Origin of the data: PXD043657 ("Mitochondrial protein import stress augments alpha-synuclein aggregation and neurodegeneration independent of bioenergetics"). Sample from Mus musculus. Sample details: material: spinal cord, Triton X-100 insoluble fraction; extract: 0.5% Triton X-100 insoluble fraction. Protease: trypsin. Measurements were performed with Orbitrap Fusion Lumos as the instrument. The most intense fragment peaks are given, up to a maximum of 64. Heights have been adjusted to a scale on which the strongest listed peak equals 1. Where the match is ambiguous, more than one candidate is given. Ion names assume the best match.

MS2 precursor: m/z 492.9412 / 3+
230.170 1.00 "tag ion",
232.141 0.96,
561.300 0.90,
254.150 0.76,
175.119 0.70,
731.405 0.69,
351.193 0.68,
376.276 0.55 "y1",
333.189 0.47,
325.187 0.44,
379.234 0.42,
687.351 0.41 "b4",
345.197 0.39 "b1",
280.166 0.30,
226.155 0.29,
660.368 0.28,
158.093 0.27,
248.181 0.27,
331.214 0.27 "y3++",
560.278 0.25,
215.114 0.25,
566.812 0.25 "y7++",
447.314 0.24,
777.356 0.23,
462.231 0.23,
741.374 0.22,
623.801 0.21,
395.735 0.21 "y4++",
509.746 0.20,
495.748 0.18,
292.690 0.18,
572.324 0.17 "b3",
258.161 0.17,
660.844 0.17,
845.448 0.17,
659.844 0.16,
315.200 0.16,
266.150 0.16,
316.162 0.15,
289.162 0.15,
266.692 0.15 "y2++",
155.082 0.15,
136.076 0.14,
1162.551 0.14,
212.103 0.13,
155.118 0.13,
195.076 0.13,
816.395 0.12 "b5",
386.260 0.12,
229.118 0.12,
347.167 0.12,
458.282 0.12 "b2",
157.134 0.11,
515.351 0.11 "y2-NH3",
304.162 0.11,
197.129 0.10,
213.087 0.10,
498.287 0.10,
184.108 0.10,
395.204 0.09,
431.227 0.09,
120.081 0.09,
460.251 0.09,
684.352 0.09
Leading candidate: [TMT6plex]-DLNDEERK[TMT6plex] [0.99]
Modified residues: a TMT 6/10/11-plex tag on the N-terminus and a TMT 6/10/11-plex tag on K8
Bond coverage: 7 of 7
From protein: Ubiquitin conjugation factor E4 A (Ube4a, E9Q735)
Location: 469-476
Observed mass: 1475.802 Da